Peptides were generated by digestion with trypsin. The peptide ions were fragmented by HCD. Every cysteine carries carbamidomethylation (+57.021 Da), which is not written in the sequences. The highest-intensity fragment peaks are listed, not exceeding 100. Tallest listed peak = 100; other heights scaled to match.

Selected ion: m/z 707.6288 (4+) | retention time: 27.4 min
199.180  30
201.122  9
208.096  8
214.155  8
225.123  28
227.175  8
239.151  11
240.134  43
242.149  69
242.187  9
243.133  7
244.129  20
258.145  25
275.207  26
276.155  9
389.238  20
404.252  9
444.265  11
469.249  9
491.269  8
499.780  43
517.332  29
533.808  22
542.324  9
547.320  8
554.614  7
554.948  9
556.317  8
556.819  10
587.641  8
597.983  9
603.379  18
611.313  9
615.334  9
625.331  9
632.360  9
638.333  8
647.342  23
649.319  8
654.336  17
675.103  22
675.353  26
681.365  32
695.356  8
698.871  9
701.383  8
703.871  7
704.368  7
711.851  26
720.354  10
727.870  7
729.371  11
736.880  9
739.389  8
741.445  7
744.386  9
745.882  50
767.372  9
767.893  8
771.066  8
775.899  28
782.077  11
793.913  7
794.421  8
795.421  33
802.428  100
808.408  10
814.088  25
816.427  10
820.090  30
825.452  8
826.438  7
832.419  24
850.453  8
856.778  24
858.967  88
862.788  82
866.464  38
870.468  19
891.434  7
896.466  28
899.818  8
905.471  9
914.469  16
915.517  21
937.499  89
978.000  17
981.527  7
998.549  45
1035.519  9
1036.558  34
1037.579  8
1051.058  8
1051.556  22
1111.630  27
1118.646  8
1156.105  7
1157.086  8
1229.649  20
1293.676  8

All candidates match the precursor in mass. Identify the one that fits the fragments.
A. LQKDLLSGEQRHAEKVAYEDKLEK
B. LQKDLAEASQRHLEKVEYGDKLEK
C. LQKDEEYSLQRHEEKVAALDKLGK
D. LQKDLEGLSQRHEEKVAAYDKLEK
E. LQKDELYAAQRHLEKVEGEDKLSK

D
The counts of b and y ions that match are 14 for A, 13 for B, 7 for C, 24 for D and 7 for E.

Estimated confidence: almost certain, 99%
Fragment assignments: a2 214.155 | b2-NH3 225.123 | b2 242.149 | y2-H2O 258.145 | y2 276.155 | y3 389.238 | y8++ 469.249 | y4 517.332 | b15+++ 597.983 | y15+++ 615.334 | y5 632.360 | y22++++ 647.342 | b13++ 767.893 | b20+++ 771.066 | y6 795.421 | y21+++ 820.090 | b14++ 832.419 | y22+++ 862.788 | y7 866.464 | b15++ 896.466 | y23+++ 905.471 | y8 937.499 | b17++ 981.527 | y9 1036.558 | y18++ 1051.058 | b20++ 1156.105 | y21++ 1229.649 | y22++ 1293.676